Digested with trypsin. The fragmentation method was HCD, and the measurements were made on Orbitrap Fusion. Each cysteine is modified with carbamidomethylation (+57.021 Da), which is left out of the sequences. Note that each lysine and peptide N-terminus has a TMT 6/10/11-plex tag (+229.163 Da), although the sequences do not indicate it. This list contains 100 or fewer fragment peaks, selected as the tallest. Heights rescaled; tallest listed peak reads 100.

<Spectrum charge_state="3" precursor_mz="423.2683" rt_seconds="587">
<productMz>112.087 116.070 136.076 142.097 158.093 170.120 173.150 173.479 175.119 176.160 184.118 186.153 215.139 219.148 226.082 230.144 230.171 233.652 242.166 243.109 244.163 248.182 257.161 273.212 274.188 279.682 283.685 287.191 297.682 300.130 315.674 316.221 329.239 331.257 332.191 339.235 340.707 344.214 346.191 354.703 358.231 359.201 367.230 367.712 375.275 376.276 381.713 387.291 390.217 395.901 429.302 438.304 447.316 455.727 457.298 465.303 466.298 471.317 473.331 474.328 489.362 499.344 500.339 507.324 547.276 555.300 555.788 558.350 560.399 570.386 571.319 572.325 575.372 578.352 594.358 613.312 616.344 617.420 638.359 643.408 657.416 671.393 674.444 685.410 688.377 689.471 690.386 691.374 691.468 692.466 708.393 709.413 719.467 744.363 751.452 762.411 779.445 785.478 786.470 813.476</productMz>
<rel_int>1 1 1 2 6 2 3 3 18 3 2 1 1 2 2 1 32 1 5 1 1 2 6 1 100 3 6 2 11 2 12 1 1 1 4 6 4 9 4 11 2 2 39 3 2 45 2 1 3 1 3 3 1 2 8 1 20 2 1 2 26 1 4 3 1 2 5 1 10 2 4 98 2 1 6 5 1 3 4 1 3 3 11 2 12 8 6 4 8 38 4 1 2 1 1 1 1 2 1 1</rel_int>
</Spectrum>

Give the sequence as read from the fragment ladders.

The neutral mass calculated from the precursor m/z 423.2683 and charge 3+ is 1266.783 Da.

y ladder, starting at 19.018 for water plus a proton, read from the C-terminus:
y1 376.276: +357.258 = K(+229.16)
y2 489.362: +113.086 = L/I
y3 560.399: +71.037 = A
y4 674.444: +114.045 = N
From the end of the y ladder to the whole peptide (MH+): 593.35 = a gap (residues unknown)

We read the b series from the N-terminus, starting from a proton (1.007):
b1 367.230: +366.223 = H with the terminal +229.16
b2 466.298: +99.068 = V
b3 594.358: +128.060 = Q
b4 708.393: +114.035 = N
b5 779.445: +71.052 = A
The whole peptide (MH+ - H2O) lies 470.33 above the last b ion, matching a mass that would fit K(+229.16) + L/I

The peptide that matches is HVQNALK, with a calculated mass of 1266.781 Da. Telling L from I takes more than these masses.

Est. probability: 0.99
Interpreted peaks:
376.276 → y1
367.230 → b1
230.171 → whole tag
489.362 → y2
466.298 → b2
297.682 → b3++
674.444 → y4
354.703 → b4++
560.399 → y3
339.235 → a1
690.386 → b4-H2O
594.358 → b3
691.374 → b4-NH3
346.191 → b4-NH3++
708.393 → b4
438.304 → a2
657.416 → y4-NH3
390.217 → b5++
184.118 → b1++
785.478 → y5-NH3
381.713 → b5-NH3++
233.652 → b2++
779.445 → b5
762.411 → b5-NH3